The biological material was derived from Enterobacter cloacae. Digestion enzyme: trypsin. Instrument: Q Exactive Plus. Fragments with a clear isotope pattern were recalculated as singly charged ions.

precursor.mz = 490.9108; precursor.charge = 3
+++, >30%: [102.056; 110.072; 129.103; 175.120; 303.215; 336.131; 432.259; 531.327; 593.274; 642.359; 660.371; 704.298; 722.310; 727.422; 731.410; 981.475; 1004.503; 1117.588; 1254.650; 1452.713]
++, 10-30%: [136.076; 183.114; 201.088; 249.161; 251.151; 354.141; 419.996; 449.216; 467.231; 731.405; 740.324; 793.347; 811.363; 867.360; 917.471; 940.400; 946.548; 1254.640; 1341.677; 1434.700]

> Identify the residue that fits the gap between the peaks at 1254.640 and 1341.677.
Here the gap is 87.037, a match for serine (S) with its residue mass of 87.032.

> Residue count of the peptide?
Residue count: 13.

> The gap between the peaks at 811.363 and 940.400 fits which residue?
Gap of 129.037 observed, consistent with residue mass 129.043 for glutamate (E).

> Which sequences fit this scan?
ESHLSGEAEVEKR
Est. probability: 0.99

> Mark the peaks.
102.056 a1; 110.072 imm H; 175.120 y1; 201.088 int. EA; 251.151 int. HL; 303.215 y2; 336.131 b3-18; 354.141 b3; 432.259 y3; 449.216 b4-18; 467.231 b4; 531.327 y4; 593.274 b6-18; 642.359 y5-18; 660.371 y5; 722.310 b7-18; 731.405 y6; 740.324 b7; 793.347 b8-18; 811.363 b8; 917.471 y8; 940.400 b9; 1004.503 y9; 1117.588 y10; 1254.640 y11; 1341.677 y12

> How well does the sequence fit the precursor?
Calculated m/z: 490.9110; error: -0.3 ppm.